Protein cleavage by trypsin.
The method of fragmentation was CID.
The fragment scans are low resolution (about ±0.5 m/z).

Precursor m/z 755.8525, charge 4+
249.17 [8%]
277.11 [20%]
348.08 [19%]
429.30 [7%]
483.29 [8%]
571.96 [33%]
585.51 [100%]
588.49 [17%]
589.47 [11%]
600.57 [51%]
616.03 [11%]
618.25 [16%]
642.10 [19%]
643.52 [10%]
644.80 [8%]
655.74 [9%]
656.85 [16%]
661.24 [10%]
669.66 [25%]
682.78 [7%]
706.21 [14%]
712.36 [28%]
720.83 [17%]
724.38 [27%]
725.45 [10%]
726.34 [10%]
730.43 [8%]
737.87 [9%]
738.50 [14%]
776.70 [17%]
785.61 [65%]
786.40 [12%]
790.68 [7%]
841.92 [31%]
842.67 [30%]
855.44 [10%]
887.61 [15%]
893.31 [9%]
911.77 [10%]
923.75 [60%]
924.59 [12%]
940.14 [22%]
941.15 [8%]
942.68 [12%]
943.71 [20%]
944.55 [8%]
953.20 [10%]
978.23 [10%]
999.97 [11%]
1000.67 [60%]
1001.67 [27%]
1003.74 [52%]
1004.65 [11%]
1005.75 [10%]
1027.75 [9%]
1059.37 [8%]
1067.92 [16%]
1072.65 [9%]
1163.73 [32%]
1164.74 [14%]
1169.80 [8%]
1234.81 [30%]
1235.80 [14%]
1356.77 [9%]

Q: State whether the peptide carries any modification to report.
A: Yes, the peptide is modified: carbamidomethylation on C10 and a heavy SILAC label on R25.

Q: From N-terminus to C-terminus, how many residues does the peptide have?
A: 25 residues long.

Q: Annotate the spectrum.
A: y3+ = 429.30 | y6+ = 730.43 | y9++ = 571.96 | y10++ = 600.57 | y11++ = 656.85 | y12++ = 720.83 | y13++ = 785.61 | y14++ = 841.92 | y15++ = 923.75 | y16++ = 1003.74 | y17++ = 1067.92 | b7+ = 724.38 | b10++ = 588.49 | b13++ = 790.68 | b15++ = 911.77 | b16++ = 940.14 | y17-NH3++ = 1059.37 | y16+++ or b11++ = 669.66 | b7+ 13C = 725.45

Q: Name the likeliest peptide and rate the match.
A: THDLDAAYQC[Carbamidomethyl]YIEQLGFQHVSDFPR[Label:13C(6)15N(4)] (0.99)

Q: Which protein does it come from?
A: Bleomycin resistance protein (NWMN_2420, A0A0H3KF41), residues 176 to 200.

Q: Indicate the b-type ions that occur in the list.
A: b7, b10, b13, b15 and b16.

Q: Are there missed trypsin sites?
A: No, none.